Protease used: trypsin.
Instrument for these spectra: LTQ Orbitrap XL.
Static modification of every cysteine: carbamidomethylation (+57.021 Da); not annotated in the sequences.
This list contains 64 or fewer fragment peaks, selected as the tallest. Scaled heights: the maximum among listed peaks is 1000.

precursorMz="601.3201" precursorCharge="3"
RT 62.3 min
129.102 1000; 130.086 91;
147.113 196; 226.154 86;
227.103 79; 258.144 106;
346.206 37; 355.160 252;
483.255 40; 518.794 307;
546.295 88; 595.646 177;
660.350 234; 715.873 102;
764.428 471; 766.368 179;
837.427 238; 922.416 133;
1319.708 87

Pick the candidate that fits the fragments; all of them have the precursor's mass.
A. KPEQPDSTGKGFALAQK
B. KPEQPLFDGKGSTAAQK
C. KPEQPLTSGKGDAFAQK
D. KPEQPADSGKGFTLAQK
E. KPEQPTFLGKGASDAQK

The answer is D, KPEQPADSGKGFTLAQK. In terms of matched b and y ions, the counts are 7 for A, 7 for B, 7 for C, 10 for D and 7 for E.

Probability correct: 90%
Identified fragments:
y(1) 147.113
y(3) 346.206
y(7) 764.428
y(10)²⁺ 518.794
y(13) 1319.708
y(13)²⁺ 660.350
y(16)²⁺ 837.427
b(2) 226.154
b(4) 483.255
b(7) 766.368
y(1)-H2O 129.102
y(1)-NH3 130.086
y(2)-NH3 258.144
y(14)-NH3²⁺ 715.873
p-NH3³⁺ 595.646
internal PE 227.103
internal PEQ 355.160